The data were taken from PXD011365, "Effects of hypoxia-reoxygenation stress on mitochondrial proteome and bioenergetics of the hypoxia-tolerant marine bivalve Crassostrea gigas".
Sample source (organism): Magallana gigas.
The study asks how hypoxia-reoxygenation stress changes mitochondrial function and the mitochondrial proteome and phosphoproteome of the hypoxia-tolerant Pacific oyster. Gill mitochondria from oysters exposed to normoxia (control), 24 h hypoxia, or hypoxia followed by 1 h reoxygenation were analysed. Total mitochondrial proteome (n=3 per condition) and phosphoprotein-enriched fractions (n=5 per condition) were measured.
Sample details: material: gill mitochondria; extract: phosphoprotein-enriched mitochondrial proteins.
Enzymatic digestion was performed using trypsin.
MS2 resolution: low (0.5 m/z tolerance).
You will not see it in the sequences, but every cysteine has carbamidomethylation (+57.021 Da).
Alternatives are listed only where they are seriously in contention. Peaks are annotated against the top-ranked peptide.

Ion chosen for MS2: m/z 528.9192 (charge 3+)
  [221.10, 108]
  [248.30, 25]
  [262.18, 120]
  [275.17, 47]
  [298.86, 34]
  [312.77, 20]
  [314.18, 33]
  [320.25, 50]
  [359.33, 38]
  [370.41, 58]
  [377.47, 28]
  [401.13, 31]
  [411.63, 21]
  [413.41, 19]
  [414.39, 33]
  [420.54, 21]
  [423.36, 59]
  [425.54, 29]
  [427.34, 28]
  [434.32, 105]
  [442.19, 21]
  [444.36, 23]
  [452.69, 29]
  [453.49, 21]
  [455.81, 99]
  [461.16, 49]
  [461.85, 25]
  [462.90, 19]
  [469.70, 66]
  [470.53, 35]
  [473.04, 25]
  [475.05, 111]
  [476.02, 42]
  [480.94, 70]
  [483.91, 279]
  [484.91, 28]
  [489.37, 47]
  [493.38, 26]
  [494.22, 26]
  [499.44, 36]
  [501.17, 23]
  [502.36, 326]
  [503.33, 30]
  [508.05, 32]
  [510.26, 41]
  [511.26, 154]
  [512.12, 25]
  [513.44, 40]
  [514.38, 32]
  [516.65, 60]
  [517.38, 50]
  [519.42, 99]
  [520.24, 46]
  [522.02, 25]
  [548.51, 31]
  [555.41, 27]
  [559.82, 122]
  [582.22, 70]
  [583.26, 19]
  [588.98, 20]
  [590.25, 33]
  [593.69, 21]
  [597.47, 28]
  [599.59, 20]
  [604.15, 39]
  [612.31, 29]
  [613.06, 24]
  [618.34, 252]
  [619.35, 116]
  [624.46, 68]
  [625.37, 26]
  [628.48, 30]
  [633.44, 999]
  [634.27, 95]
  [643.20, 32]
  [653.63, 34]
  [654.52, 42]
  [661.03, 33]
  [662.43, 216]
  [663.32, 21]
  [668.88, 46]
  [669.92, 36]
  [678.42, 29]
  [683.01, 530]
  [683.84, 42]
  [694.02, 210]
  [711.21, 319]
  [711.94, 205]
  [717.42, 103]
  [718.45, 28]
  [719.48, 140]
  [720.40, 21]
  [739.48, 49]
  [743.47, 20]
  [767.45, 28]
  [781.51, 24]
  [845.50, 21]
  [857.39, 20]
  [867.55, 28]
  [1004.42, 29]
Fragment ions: 262.18 is y2, 767.45 is y6, 502.36 is y8²⁺, 559.82 is y9²⁺, 633.44 is y10²⁺, 683.01 is y11²⁺, 455.81 is y11³⁺, 711.21 is y12²⁺, 221.10 is b2, 320.25 is b3, 582.22 is b5, 662.43 is b11²⁺, 583.26 is b5 M+1
Candidate peptides: {"YGVFDVHYQVDSR": 0.99}
Mods: none
Calculated monoisotopic mass: 1583.7369 Da
Mass error: -0.7 ppm
Intensity explained: 41%
Bond coverage: 7 of 12
Residues the ladder does not order: V6-H7, Y8-D11, S12-R13